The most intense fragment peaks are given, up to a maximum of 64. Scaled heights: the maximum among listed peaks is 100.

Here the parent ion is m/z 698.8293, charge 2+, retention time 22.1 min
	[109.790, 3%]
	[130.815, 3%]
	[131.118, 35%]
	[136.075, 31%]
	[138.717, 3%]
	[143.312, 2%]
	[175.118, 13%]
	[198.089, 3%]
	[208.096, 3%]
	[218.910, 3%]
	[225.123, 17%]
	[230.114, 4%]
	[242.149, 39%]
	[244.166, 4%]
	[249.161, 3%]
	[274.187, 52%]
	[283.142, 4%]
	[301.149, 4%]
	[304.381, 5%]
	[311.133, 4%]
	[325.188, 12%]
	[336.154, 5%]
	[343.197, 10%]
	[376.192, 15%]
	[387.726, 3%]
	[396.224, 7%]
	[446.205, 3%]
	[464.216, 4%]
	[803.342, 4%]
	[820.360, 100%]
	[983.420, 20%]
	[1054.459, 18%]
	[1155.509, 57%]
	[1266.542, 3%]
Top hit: IQTAYPSMEGSGR
Estimated confidence: 0.99
Mods: none
Elemental formula: C58H93N17O21S
Calculated monoisotopic mass: 1395.6453 Da
Mass error: -0.9 ppm
Intensity explained: 72%
Bonds covered: 6 of 12
Measured neutral mass: 1395.644 Da
Order not fixed by the main ion series: I1-Q2, P6-E9, G10-G12
Annotated peaks: {"y1": 175.118, "y4": 376.192, "y8": 820.360, "y9": 983.420, "y10": 1054.459, "y11": 1155.509, "b2": 242.149, "b3": 343.197, "y12-NH3": 1266.542, "b2-NH3": 225.123, "b3-H2O": 325.188, "b4-H2O": 396.224, "int QT": 230.114, "int QTA": 301.149, "int TAY": 336.154, "int QTAY": 464.216, "imm(Y)": 136.075}

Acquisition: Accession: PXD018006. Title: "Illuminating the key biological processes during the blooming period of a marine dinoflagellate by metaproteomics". The sample originates from Prorocentrum donghaiense. Metaproteomic comparison of field-collected cells of the bloom-forming marine dinoflagellate Prorocentrum donghaiense at non-bloom, mid-bloom and late-bloom stages, asking how high biomass growth is sustained under low CO2 and inorganic nutrients. The deposited runs appear to be high-pH fractions of peptide samples. enzyme=trypsin. Acquired on Q Exactive HF with HCD.